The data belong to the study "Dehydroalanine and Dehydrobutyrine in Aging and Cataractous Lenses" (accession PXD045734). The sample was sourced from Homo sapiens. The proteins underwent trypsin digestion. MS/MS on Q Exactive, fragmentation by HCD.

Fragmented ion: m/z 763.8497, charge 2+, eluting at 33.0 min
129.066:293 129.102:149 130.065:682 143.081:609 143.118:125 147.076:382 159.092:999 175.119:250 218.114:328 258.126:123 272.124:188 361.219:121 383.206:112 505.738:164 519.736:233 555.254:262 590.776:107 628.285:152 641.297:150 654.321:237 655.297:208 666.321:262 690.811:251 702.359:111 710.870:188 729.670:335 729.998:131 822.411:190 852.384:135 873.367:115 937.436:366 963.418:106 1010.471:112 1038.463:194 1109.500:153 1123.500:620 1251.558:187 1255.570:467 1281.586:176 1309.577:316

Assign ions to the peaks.
* 159.09 = imm W
* 1123.50 = b(11)+
* 143.08 = b(2)+
* 1255.57 = y(12)+
* 147.08 = y(2)+
* 937.44 = b(9)+
* 218.11 = y(3)+
* 1309.58 = b(12)+
* 129.07 = y(2)-H2O+
* 666.32 = internal PERPAD
* 690.81 = b(13)++
* 654.32 = b(6)+
* 655.30 = b(12)++
* 822.41 = b(8)+
* 272.12 = b(3)+
* 1281.59 = a(12)+
* 628.29 = y(12)++
* 258.13 = internal WA
* 873.37 = y(9)+
* 383.21 = internal PER

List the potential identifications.
- AAEPERPADEGWAGA	near certain, 99%

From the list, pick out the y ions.
y2, y3, y9 and y12.

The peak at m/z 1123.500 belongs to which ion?
The ion b(11)+ accounts for m/z 1123.500: the first 11 residues (AAEPERPADEG), charge 1+.

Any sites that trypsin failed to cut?
None present.

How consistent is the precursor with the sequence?
Against the calculated m/z of 763.8471, the error is +3.3 ppm.